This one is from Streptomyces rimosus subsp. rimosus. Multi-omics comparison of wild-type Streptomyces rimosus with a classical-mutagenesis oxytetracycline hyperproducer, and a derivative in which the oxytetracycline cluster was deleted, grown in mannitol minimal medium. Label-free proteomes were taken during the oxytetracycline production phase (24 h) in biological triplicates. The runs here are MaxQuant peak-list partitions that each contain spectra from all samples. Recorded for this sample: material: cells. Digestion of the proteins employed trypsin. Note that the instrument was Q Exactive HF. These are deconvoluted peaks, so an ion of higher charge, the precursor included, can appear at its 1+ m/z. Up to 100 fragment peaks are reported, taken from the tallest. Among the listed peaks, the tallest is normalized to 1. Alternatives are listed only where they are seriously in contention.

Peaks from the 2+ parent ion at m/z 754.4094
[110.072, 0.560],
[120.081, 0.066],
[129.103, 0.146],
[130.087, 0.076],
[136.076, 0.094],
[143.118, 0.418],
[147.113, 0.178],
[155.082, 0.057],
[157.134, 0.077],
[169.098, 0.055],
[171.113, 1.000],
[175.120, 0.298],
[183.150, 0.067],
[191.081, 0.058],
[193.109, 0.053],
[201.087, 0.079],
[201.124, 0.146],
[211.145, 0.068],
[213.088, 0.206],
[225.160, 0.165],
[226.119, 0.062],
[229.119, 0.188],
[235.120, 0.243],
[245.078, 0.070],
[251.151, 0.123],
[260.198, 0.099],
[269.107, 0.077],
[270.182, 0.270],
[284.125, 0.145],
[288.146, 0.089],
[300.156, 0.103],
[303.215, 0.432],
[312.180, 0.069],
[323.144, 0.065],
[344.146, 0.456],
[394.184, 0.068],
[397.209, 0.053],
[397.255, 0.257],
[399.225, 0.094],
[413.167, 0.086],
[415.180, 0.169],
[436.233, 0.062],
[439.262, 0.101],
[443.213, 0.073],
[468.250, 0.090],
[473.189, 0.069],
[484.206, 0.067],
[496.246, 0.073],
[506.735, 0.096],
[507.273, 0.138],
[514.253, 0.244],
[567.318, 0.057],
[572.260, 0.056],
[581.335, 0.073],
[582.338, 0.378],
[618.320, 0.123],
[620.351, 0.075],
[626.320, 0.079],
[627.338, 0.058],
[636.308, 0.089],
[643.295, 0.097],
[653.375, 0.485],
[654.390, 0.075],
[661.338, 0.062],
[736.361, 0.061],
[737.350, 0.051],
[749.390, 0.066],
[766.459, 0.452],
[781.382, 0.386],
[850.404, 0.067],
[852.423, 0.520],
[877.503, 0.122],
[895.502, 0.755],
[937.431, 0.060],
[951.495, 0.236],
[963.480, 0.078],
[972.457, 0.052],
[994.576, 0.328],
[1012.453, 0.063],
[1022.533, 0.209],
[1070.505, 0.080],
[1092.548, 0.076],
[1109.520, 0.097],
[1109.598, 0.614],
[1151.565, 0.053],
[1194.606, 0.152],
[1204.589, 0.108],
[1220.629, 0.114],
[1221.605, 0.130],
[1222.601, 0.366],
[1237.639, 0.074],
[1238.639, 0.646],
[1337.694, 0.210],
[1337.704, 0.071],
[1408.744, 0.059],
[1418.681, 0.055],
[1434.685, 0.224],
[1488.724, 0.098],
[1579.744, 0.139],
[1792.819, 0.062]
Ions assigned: 147.11 -> y1+, 260.20 -> y2+, 397.26 -> y3+, 582.34 -> y5+, 653.38 -> y6+, 766.46 -> y7+, 895.50 -> y8+, 994.58 -> y9+, 1109.60 -> y10+, 1238.64 -> y11+, 1337.70 -> y12+, 1408.74 -> y13+, 171.11 -> b2+, 270.18 -> b3+, 399.23 -> b4+, 514.25 -> b5+, 129.10 -> y1-H2O+, 130.09 -> y1-NH3+, 1220.63 -> y11-H2O+, 1221.61 -> y11-NH3+, 496.25 -> b5-H2O+, 143.12 -> a2+, 201.12 -> internal-VE-CO, 229.12 -> internal-VE, 245.08 -> internal-ED, 251.15 -> internal-HI, 300.16 -> internal-AVE, 344.15 -> internal-VED, 394.18 -> internal-AGQH, 436.23 -> internal-GQHI, 443.21 -> internal-VEDV, 473.19 -> internal-EDVE, 110.07 -> imm H
Likeliest peptide: VAVEDVEIAGQHIK
Reliability: almost certain
Modifications: none
Elemental formula: C66H110N18O22
Monoisotopic mass: 1506.8042 Da
Intensity explained: 53%
Backbone bonds with an ion: 12 of 13
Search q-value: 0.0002
Protein: Pentalenic acid synthase (SRIMR7_01710, A0ABY3YSC3)
Location: 312-325
Species: Streptomyces rimosus
Residues whose order the peaks leave open: G10-Q11